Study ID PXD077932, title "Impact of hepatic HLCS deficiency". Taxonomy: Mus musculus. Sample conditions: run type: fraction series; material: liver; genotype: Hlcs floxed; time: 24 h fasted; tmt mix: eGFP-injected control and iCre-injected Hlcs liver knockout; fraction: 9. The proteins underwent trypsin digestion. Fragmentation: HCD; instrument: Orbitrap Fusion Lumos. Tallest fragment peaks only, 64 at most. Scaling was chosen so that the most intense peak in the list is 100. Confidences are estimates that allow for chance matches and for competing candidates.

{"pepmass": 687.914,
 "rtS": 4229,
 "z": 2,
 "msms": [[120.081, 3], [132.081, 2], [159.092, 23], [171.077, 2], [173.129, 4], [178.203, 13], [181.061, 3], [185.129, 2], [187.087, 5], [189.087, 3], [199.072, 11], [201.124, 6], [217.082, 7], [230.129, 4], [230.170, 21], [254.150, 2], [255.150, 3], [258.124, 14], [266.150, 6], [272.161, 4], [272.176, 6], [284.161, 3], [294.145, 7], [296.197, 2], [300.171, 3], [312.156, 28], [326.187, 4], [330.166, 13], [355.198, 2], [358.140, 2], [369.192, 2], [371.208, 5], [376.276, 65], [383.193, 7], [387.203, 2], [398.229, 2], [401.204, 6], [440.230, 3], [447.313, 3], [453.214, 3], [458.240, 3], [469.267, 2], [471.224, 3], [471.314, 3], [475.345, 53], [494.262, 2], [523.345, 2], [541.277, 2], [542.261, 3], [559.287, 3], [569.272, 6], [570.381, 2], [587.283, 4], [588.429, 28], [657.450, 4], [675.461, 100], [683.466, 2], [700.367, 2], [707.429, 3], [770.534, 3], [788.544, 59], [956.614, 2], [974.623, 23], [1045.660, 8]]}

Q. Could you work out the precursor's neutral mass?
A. From (m/z − 1.00728) × 2 we get 1373.813 Da.

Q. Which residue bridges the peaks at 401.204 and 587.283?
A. For a gap of 186.079, the match is tryptophan (W), with residue mass 186.079.

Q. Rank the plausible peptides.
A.
1) ESLAWLSLVK[TMT6plex]	99%

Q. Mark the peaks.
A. imm(W) (159.09); internal SL-CO (173.13); internal LA (185.13); a2 (189.09); b2-H2O (199.07); internal SL (201.12); b2 (217.08); internal AW-CO (230.13); cleaved tag (230.17); internal SLA-H2O (254.15); internal AW (258.12); internal SLA (272.16); internal WL-CO (272.18); internal WL (300.17); b3-H2O (312.16); b3 (330.17); internal WLS-H2O (369.19); internal LAW (371.21); y1 (376.28); b4-H2O (383.19); internal WLS (387.20); b4 (401.20); internal SLAW (458.24); y2 (475.35); a5 (559.29); b5-H2O (569.27); b5 (587.28); y3 (588.43); y4-H2O (657.45); y4 (675.46); b6 (700.37); y5-H2O (770.53); y5 (788.54); y6-H2O (956.61); y6 (974.62); y7 (1045.66)

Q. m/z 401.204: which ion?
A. The annotation at m/z 401.204 is b4, which stands for the first 4 residues (ESLA), charge 1+.

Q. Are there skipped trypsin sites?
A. There are none.

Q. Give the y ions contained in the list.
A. y1, y2, y3, y4, y5, y6 and y7.